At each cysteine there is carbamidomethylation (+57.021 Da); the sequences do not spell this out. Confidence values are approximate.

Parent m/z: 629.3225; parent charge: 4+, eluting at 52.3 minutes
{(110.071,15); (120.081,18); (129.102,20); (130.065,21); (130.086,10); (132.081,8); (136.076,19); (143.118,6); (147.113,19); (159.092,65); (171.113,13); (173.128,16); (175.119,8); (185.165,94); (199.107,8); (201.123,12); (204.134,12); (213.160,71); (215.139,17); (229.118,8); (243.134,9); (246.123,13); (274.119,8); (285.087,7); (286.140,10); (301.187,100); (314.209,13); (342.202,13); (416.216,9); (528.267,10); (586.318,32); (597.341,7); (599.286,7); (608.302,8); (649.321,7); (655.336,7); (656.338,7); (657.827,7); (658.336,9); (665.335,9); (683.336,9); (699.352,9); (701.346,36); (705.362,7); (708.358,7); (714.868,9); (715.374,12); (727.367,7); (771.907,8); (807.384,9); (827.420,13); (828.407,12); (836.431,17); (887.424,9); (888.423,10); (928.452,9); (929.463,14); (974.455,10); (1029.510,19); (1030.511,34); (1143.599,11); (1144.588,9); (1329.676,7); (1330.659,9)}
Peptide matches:
  VLTPTQVM(ox)NRPSSISWDGLDPGK (prob. 0.99)
Mods: oxidation on M8
Elemental formula: C109H176N30O36S
Calculated mass: 2513.2584 Da
Matched intensity: 61%
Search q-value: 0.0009
From protein: Phosphatidylethanolamine-binding protein 1 (Pebp1, P70296)
Position in protein: 40-62
Protein's organism: Mus musculus
Neutral mass: 2513.261 Da
Explained peaks:
y3	301.187
a2	185.165
b2	213.160
imm W	159.092
y7	701.346
y6	586.318
y1-18	129.102
y1	147.113
internal-LT	215.139
internal-SI-28	173.128
internal-SW-28	246.123
internal-GL	171.113
b3	314.209
y2	204.134
internal-SI	201.123
internal-DGL	286.140
y16(2+)	888.423
y9	974.455
y1-17	130.086
y4	416.216
y8	887.424
y7-18	683.336
internal-LD	229.118
internal-TP	199.107
internal-SW	274.119
b13-18(2+)	705.362
internal-GL-28	143.118

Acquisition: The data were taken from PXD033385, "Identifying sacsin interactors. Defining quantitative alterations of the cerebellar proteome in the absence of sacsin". Species listed for the study: Homo sapiens and Mus musculus. Experimental condition: strain: C57BL/6; material: cerebellum; genotype: Sacs knockout; extract: whole tissue lysate (8 M urea); method: Orbitrap Exploris 480. Proteins were proteolysed with trypsin. Ion dissociation was performed by HCD.